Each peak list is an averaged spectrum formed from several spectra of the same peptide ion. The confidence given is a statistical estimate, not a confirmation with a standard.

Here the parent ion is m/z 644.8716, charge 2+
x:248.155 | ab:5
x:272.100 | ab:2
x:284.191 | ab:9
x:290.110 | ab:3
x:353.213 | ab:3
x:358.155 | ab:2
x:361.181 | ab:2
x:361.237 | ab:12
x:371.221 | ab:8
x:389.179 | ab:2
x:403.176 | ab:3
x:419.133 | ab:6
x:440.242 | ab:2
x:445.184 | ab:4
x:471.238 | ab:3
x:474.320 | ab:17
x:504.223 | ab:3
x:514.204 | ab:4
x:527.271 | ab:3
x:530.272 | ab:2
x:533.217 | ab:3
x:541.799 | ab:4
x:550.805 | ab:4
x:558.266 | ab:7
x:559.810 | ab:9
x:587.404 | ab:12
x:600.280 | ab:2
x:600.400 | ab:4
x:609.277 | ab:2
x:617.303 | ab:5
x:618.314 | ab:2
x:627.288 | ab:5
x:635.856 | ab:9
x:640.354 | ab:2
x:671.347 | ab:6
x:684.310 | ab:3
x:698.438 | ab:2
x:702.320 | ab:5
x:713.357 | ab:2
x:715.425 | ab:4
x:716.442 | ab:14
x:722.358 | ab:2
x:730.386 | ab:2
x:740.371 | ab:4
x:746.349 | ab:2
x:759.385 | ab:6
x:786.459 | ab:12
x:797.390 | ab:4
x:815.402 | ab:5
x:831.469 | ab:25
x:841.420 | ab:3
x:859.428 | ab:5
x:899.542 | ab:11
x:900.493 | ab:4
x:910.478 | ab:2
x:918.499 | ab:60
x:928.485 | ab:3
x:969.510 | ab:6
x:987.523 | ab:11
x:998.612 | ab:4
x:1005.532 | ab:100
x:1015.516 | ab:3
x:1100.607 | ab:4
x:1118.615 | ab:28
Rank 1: GLLSSDEILLTK
Confidence in the match: high
Not ruled out: -
Backbone bonds with an ion: 9 of 11
Residues whose order the peaks leave open: G1-L2, T11-K12
Peak assignments: {"y(9)": 1005.532, "y(8)": 918.499, "y(10)": 1118.615, "y(7)": 831.469, "y(4)": 474.320, "y(6)": 716.442, "y(5)": 587.404, "y(3)": 361.237, "y(9)-H2O": 987.523, "y(10)²⁺": 559.810, "b(3)": 284.191, "parent-H2O²⁺": 635.856, "b(4)": 371.221, "SSDE internal": 419.133, "b(7)": 702.320, "b(8)": 815.402, "y(2)": 248.155, "y(10)-H2O²⁺": 550.805, "SDEI internal": 445.184, "y(8)-H2O": 900.493, "y(10)-H2O": 1100.607, "b(8)-H2O": 797.390, "b(9)": 928.485, "b(7)-H2O": 684.310, "DEIL internal": 471.238, "LSSD internal": 403.176, "b(4)-H2O": 353.213, "DEI internal": 358.155, "b(5)-H2O": 440.242, "y(6)-H2O": 698.438, "b(9)-H2O": 910.478}

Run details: The sample was prepared from Zea mays. Fragmented using CID.